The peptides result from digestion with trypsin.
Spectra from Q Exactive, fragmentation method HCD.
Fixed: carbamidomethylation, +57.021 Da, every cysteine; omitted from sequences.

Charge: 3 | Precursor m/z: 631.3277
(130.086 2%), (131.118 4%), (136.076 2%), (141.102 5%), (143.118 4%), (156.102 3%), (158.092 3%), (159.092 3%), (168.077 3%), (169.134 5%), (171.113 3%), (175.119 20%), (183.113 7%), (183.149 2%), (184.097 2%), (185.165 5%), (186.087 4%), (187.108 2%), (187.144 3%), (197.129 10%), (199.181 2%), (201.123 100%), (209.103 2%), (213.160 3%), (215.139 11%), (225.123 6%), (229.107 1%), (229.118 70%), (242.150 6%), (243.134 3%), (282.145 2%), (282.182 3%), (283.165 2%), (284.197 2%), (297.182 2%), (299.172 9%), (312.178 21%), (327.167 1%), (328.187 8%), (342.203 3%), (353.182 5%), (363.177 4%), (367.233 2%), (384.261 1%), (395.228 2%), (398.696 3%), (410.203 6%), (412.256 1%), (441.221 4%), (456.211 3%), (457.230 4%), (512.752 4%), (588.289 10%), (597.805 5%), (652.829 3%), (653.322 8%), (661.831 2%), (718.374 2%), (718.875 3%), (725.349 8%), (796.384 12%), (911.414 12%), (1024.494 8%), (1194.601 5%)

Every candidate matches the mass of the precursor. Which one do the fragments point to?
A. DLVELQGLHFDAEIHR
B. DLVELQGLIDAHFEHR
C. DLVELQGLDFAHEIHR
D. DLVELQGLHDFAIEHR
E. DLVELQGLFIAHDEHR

Which one? B, DLVELQGLIDAHFEHR. Counting the matched b and y ions gives 11 for A, 19 for B, 11 for C, 12 for D and 12 for E.

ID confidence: 99%
Annotation:
175.119	y(1)
312.178	y(2)
441.221	y(3)
588.289	y(4)
725.349	y(5)
363.177	y(5)(2+)
796.384	y(6)
398.696	y(6)(2+)
911.414	y(7)
456.211	y(7)(2+)
1024.494	y(8)
512.752	y(8)(2+)
1194.601	y(10)
597.805	y(10)(2+)
661.831	y(11)(2+)
718.374	y(12)(2+)
229.118	b(2)
328.187	b(3)
457.230	b(4)
158.092	y(1)-NH3
652.829	y(11)-H2O(2+)
653.322	y(11)-NH3(2+)
201.123	a(2)
143.118	GL-CO internal
171.113	GL internal
185.165	LV-CO internal
186.087	QG internal
209.103	AH internal
213.160	LV internal
215.139	EL-CO internal
225.123	EL-H2O internal
242.150	LQ internal
243.134	EL internal
284.197	GLI internal
299.172	LQG internal
342.203	LVE internal
412.256	LQGL internal
718.875	y(12)(2+) isotope